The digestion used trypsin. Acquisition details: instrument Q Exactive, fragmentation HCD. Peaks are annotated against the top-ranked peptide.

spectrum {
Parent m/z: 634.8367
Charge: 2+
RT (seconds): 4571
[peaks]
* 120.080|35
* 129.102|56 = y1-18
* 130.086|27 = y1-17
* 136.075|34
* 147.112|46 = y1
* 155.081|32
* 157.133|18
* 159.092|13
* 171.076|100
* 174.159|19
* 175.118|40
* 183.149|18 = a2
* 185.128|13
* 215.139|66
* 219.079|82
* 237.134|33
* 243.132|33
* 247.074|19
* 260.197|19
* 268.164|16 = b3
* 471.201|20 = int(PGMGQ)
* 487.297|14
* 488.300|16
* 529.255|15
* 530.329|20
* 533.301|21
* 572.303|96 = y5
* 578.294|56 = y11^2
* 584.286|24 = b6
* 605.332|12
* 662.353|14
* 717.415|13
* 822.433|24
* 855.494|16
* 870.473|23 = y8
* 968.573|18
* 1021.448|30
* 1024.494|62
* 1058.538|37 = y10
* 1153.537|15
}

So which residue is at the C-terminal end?
Lysine [K].

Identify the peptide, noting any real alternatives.
LPGMGQIPDNVK - very high, 99%

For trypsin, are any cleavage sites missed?
None.

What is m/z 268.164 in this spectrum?
Peak at m/z 268.164, assigned b3: the first 3 residues (LPG), charge 1+.